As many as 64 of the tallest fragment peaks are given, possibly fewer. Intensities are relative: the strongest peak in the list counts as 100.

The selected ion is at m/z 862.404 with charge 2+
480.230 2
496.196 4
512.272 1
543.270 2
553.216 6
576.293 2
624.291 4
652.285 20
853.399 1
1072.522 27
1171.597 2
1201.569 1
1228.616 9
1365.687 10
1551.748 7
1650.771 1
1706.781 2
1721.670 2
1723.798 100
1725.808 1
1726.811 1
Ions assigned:
576.293 y6
1072.522 y11
1171.597 y12 +V
1228.616 y13 +G
1365.687 y14 +H
1551.748 y15 +W
496.196 b3 +[Carbamidomethyl]-DWH
553.216 b4 +G
652.285 b5 +V
624.291 a5
853.399 prec-H2O^2
1723.798 prec
Ranking: {"[Carbamidomethyl]-DWHGVPGQVDAAMAGR": "speculative, 30%", "D[Carbamidomethyl]WHGVPGQVDAAMAGR": "speculative, 5%"}
Same sequence; the site is what is uncertain.

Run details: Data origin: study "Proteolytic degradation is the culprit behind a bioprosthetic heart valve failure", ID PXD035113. The sample under study is from Homo sapiens. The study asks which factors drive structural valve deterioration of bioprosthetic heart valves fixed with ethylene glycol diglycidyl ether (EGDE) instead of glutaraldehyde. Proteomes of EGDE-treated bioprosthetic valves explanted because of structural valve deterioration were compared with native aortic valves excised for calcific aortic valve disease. Peptides were generated by digestion with trypsin. The measurements were made on maXis.